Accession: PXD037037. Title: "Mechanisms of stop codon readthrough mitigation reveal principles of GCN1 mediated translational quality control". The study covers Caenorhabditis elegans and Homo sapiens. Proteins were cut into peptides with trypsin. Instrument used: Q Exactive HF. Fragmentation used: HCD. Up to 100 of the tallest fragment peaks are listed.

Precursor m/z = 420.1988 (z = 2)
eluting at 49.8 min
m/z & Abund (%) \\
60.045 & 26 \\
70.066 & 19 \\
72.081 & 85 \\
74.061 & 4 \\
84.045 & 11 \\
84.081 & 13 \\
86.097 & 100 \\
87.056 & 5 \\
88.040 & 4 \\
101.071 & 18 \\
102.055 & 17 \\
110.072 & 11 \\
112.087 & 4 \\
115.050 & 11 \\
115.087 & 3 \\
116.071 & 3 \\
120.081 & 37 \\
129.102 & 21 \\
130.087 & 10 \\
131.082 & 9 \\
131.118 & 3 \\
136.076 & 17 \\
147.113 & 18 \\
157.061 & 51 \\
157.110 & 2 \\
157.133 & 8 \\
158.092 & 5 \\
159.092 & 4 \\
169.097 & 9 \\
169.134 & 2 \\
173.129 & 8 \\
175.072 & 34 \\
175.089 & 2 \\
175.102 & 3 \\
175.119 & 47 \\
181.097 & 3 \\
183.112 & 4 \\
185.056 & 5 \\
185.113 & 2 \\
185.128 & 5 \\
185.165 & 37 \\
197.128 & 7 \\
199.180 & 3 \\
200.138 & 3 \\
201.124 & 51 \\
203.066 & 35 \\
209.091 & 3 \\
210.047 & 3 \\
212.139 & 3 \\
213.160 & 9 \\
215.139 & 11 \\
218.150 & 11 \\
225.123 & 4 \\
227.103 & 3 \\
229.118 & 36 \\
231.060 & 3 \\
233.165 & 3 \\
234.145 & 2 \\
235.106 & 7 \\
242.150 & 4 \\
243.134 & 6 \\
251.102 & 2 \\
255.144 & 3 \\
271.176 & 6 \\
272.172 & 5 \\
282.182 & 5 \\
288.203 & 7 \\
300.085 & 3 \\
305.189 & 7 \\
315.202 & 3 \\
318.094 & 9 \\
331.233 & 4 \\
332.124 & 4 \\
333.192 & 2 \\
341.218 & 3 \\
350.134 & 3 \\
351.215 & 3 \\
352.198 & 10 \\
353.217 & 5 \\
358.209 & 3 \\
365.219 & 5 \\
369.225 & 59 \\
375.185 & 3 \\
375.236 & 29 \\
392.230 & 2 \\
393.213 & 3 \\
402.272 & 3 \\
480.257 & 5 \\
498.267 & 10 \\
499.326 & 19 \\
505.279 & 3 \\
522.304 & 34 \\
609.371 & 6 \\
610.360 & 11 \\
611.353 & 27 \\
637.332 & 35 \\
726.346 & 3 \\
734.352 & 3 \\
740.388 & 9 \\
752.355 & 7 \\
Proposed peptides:
1) SDDFSIR 95%
Elemental formula: C35H54N10O14 | Mass error: +1.1 ppm | Measured neutral mass: 838.383 Da | Order not fixed by the main ion series: none
Peak labels:
86.097 imm(L/I)
175.119 y1
120.081 imm(F)
637.332 y5
203.066 b2
522.304 y4
175.072 a2
375.236 y3
60.045 a1
318.094 b3
288.203 y2
752.355 y6
271.176 y2-NH3
185.056 b2-H2O
158.092 y1-NH3
112.087 imm(R-NH3)
88.040 imm(D)
332.124 internal DFS-H2O
300.085 b3-H2O
350.134 internal DFS
734.352 y6-H2O
358.209 y3-NH3
505.279 y4-NH3
157.110 y1-H2O